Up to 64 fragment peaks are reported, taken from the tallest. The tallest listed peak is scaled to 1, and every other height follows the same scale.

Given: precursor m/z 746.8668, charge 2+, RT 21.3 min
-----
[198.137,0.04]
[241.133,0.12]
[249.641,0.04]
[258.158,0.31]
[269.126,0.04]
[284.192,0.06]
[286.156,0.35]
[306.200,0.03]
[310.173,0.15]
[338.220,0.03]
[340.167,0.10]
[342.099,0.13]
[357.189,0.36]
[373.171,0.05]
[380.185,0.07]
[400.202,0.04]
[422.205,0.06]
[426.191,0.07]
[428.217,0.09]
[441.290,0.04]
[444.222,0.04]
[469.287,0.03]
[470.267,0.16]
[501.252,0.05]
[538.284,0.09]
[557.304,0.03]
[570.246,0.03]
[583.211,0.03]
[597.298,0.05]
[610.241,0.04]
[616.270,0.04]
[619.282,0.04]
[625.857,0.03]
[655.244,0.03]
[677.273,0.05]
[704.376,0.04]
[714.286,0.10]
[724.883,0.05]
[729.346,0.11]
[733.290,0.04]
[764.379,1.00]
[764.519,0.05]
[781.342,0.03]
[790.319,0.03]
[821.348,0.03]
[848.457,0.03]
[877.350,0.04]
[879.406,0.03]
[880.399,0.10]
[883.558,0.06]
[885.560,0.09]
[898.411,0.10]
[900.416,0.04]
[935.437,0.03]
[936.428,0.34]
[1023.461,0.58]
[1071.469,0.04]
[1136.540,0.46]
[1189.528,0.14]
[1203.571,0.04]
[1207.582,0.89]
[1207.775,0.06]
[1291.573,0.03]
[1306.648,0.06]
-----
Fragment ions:
* 310.17 = y_2
* 538.28 = y_4
* 764.38 = y_6
* 879.41 = y_7
* 936.43 = y_8
* 1023.46 = y_9
* 1136.54 = y_10
* 1207.58 = y_11
* 1306.65 = y_12
* 286.16 = b_2
* 357.19 = b_3
* 470.27 = b_4
* 557.30 = b_5
* 729.35 = b_7
* 258.16 = a_2
* 373.17 = internal LSGD
Best candidate: WVALSGDPEDIYK
Reliability: 0.99
Could also be: none
Mods: none
Molecular formula: C69H101N15O22
Calculated monoisotopic mass: 1491.7246 Da
Share of listed intensity explained: 66%
Bonds covered: 9 of 12
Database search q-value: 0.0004
Residues the ladder does not order: P8-E9, D10-I11, Y12-K13

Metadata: Digestion: trypsin. Mass spectrometer: timsTOF Pro.